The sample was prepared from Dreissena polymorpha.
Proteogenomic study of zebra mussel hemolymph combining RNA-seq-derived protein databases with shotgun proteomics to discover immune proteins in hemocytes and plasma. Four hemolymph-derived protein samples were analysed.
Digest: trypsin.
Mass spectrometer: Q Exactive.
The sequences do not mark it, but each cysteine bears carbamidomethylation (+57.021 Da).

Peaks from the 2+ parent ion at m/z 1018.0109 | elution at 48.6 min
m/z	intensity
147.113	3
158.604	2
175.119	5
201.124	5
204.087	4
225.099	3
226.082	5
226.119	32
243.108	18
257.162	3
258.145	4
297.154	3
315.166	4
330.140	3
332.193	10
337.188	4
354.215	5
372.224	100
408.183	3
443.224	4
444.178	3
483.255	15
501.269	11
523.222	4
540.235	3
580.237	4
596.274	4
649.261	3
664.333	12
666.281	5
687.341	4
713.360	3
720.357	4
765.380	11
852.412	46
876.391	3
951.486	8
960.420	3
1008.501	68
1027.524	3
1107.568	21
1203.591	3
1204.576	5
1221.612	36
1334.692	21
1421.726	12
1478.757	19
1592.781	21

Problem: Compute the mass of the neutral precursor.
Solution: Take the m/z, subtract 1.00728, multiply what remains by 2, and you get 2034.007 Da.

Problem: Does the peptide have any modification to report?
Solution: No, there is none to report.

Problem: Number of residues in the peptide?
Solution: The peptide is 19 residues long.

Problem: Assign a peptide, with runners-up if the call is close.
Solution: ISNQNGSLNVGVSTYEPQK
How sure: 0.99

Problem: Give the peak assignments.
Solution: 147.113 = y1+, 201.124 = b2+, 226.119 = internal-PQ, 243.108 = internal-NQ, 257.162 = y2-H2O+, 258.145 = y2-NH3+, 297.154 = b3-H2O+, 315.166 = b3+, 330.140 = internal-SNQ, 354.215 = y3-H2O+, 372.224 = y3+, 443.224 = b4+, 483.255 = y4-H2O+, 501.269 = y4+, 540.235 = b5-NH3+, 596.274 = b6-H2O+, 664.333 = y5+, 765.380 = y6+, 852.412 = y7+, 951.486 = y8+, 1008.501 = y9+, 1027.524 = b10+, 1107.568 = y10+, 1203.591 = y11-H2O+, 1204.576 = y11-NH3+, 1221.612 = y11+, 1334.692 = y12+, 1421.726 = y13+, 1478.757 = y14+, 1592.781 = y15+

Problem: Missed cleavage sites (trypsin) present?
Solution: No.

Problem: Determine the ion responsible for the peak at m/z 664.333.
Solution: What appears at m/z 664.333 is y5+, namely the last 5 residues (YEPQK), charge 1+.

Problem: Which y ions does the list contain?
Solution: y1, y3, y4, y5, y6, y7, y8, y9, y10, y11, y12, y13, y14 and y15.